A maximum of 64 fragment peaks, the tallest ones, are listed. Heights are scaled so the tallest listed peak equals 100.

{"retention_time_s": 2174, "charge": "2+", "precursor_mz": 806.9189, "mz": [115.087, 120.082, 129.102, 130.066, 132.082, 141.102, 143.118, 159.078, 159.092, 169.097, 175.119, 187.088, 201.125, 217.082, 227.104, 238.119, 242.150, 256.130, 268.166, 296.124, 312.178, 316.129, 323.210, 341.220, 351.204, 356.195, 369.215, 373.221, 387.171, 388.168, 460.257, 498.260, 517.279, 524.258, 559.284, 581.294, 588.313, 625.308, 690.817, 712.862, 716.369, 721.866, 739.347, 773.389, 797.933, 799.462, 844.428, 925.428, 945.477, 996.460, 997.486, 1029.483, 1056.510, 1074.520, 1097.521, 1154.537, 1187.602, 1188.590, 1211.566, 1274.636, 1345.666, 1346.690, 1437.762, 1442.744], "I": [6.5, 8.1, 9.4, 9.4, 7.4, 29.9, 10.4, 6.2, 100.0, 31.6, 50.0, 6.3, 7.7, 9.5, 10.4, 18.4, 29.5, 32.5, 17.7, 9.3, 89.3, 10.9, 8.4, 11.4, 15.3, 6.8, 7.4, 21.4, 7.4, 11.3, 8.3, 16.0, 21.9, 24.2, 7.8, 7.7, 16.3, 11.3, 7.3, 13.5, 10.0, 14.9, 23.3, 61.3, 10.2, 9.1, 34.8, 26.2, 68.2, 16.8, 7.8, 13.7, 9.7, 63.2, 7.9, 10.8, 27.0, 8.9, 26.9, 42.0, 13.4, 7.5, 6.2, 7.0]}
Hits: {"GLPASLETAGQAGSPTR": "99%"}
Modified residues: none
Precursor error: +1.0 ppm
Share of listed intensity explained: 52%
Bond coverage: 14 of 16
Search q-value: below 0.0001
Neutral mass: 1611.823 Da
Identified fragments: [(141.10, "internal PA-CO"), (143.12, "a2"), (159.08, "internal AS"), (169.10, "internal PA"), (175.12, "y1"), (201.13, "internal SL"), (238.12, "internal PAS-H2O"), (256.13, "internal PAS"), (268.17, "b3"), (356.20, "y3-NH3"), (369.22, "internal LPAS"), (373.22, "y3"), (460.26, "y4"), (498.26, "internal PASLE"), (517.28, "y5"), (588.31, "y6"), (712.86, "y15-H2O^2"), (716.37, "y7"), (721.87, "y15^2"), (773.39, "y8"), (844.43, "y9"), (945.48, "y10"), (1056.51, "y11-H2O"), (1074.52, "y11"), (1187.60, "y12"), (1274.64, "y13"), (1345.67, "y14")]

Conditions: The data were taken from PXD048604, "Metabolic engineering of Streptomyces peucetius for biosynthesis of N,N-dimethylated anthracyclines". Sample origin: Streptomyces peucetius subsp. caesius. Proteolysis: trypsin. The measurements used Q Exactive HF as the mass spectrometer and HCD for fragmentation.